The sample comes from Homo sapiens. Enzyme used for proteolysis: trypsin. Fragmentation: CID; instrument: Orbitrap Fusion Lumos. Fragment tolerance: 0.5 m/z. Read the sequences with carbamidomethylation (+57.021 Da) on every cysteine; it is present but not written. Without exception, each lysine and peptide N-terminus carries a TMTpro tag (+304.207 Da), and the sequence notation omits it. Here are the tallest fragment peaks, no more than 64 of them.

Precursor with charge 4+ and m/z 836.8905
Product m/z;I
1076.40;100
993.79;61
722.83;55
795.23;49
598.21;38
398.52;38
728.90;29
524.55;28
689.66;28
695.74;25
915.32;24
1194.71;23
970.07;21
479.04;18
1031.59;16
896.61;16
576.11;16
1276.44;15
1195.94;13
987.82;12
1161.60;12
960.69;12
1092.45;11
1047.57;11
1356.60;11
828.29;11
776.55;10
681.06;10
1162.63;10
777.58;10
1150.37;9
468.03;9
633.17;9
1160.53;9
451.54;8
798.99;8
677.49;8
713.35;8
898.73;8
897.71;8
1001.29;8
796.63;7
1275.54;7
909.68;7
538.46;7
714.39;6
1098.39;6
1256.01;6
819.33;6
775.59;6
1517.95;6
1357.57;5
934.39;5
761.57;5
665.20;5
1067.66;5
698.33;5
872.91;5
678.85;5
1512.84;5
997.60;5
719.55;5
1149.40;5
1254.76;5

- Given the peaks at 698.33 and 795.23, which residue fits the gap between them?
  The spacing of 96.90 matches proline (P), whose residue mass is 97.05.

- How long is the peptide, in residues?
  Its length is 24 residues.

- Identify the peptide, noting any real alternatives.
  EEGGPCLFPGSDSWQENPEEPCSK
Chance of being right: 99%

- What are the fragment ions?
  398.52,y4(2+)
451.54,y1
468.03,b6(2+)
524.55,b7(2+)
538.46,y2
576.11,y7(2+)
598.21,b8(2+)
633.17,y8(2+)
677.49,b4
698.33,y3
761.57,y10(2+)
795.23,y4
819.33,b13(2+)
934.39,b6
1047.57,b7
1076.40,y16(2+)
1194.71,b8
1275.54,b20(2+)